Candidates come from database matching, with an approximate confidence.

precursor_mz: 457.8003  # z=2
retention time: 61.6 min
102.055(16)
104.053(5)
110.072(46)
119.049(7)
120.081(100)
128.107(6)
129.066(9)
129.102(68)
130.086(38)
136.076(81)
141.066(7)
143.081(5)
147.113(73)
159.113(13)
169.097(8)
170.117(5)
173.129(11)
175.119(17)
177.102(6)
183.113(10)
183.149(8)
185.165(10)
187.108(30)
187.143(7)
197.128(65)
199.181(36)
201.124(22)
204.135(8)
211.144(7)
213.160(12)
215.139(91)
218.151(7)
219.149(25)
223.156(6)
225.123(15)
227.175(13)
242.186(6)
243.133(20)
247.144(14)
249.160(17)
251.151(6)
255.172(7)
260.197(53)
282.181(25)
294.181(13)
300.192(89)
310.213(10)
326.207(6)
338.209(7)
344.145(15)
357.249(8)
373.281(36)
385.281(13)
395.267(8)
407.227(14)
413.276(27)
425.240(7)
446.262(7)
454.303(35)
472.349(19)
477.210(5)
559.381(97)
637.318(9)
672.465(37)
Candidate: ELISVLIK, secure, 99%
PTMs: none
Organism: Drosophila melanogaster
Observed mass: 913.586 Da
Order not shown by the fragments: E1-L2
Peak labels: 147.113 is y1 +K | 260.197 is y2 +I | 373.281 is y3 +L | 472.349 is y4 +V | 559.381 is y5 +S | 672.465 is y6 +I | 243.133 is b2 +EL | 129.102 is y1-H2O | 130.086 is y1-NH3 | 242.186 is y2-H2O | 225.123 is b2-H2O | 338.209 is b3-H2O | 425.240 is b4-H2O | 102.055 is a1 | 215.139 is a2 | 282.181 is int ISV-H2O | 300.192 is int ISV | 413.276 is int LISV

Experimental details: Species: Drosophila melanogaster. Enzymatic digestion was performed using trypsin. MS instrument: Q Exactive | fragmentation: HCD.